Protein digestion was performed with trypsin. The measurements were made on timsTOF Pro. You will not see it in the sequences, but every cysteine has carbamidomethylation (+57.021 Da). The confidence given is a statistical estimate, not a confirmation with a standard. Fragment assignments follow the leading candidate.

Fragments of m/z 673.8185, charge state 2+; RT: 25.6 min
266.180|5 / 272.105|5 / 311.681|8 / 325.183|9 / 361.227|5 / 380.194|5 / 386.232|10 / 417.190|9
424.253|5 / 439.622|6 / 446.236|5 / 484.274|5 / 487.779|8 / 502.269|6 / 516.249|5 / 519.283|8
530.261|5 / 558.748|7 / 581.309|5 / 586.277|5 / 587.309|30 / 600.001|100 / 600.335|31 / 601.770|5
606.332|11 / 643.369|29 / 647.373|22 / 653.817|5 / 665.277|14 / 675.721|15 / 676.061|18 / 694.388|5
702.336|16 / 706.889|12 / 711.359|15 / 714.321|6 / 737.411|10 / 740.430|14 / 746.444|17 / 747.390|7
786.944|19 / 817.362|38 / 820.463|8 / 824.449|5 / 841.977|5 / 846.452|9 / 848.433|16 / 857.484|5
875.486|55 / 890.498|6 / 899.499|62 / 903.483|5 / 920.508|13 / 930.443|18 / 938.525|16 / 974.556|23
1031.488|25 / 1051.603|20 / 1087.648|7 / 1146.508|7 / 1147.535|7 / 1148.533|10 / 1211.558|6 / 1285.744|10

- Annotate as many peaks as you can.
  587.309 [y5]; 702.336 [y6 +D]; 817.362 [y7 +D]; 930.443 [y8 +L]; 1031.488 [y9 +T]; 516.249 [y9++]; 1146.508 [y10 +D]; 417.190 [b4]

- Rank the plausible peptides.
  {"SLDTLDDPDTVR": "99%"}

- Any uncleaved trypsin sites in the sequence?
  There are none.

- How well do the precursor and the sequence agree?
  m/z calculated: 673.8253. Resulting error: -10.2 ppm.

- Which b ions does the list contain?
  b4.